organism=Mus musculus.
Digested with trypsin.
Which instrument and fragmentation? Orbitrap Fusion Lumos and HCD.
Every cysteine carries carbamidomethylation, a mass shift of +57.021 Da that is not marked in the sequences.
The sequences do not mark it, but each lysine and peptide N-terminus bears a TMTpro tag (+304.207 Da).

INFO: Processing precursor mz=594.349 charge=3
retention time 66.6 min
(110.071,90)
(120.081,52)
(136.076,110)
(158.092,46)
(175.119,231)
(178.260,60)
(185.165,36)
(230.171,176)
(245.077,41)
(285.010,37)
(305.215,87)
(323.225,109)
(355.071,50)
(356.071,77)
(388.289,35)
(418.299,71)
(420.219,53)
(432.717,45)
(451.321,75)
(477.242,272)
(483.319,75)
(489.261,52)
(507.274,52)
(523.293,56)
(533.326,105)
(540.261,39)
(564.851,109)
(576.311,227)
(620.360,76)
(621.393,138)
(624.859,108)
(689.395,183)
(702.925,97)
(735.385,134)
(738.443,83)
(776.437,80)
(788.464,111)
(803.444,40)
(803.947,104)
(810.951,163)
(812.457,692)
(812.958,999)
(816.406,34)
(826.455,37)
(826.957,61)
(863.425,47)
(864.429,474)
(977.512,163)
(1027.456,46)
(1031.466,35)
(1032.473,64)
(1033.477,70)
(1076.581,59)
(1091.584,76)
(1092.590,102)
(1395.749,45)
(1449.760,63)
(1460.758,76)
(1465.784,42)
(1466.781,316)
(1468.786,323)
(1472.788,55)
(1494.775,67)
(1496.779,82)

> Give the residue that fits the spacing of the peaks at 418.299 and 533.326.
For a gap of 115.027, the match is aspartate (D), with residue mass 115.027.

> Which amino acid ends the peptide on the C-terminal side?
It is arginine (R).

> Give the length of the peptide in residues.
The peptide is 9 residues long.

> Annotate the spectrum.
* 175.119 = y1
* 540.261 = y4
* 816.406 = y6
* 624.859 = y7²⁺
* 418.299 = b1
* 533.326 = b2
* 483.319 = b3²⁺
* 564.851 = b4²⁺
* 621.393 = b5²⁺
* 702.925 = b6²⁺
* 738.443 = b7²⁺
* 158.092 = y1-NH3
* 136.076 = immonium Y
* 305.215 = intact tag

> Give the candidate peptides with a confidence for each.
IDKYLYAMR (confidence 0.99)

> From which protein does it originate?
Hexokinase-1 (Hk1, P17710), residues 78 to 86.

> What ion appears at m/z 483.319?
The ion observed at m/z 483.319 is b3²⁺. It represents the first 3 residues (IDK), charge 2+.

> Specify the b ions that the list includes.
b1, b2, b3, b4, b5, b6 and b7.

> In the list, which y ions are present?
y1, y4, y6 and y7.